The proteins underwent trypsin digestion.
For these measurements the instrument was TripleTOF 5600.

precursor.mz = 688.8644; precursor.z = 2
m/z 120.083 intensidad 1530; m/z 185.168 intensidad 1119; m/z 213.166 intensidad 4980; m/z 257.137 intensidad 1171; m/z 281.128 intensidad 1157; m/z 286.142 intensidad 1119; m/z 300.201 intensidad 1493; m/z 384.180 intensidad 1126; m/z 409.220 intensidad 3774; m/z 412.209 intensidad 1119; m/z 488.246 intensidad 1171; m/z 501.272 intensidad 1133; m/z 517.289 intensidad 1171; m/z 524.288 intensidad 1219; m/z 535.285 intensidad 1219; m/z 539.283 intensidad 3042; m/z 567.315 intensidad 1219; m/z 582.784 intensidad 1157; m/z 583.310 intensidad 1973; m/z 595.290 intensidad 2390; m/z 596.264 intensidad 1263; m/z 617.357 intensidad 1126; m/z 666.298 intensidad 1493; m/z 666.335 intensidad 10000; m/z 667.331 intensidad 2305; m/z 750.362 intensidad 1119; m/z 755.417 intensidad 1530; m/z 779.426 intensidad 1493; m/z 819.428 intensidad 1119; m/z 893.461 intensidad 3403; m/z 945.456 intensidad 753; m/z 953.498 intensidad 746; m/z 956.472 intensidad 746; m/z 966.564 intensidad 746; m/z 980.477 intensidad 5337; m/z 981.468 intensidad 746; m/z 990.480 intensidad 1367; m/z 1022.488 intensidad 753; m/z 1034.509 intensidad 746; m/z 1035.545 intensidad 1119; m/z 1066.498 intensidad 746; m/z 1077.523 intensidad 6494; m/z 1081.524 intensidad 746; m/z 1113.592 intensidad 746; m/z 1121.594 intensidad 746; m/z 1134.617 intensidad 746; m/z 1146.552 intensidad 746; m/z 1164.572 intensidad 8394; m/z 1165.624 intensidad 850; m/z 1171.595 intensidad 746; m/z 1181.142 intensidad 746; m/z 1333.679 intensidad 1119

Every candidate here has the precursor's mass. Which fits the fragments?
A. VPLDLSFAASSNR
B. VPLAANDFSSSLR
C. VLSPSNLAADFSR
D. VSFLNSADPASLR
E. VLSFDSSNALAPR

The answer is C. Matched ions (b and y): 0 for A, 0 for B, 12 for C, 0 for D and 7 for E.

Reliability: 0.99
What each peak is: 120.083 imm F | 185.168 a2 | 213.166 b2 | 300.201 b3 | 409.220 y3 | 539.283 y10^2 | 582.784 y11^2 | 595.290 y5 | 666.335 y6 | 667.331 y6 13C | 779.426 y7 | 893.461 y8 | 980.477 y9 | 981.468 y9 13C | 1077.523 y10 | 1146.552 y11-H2O | 1164.572 y11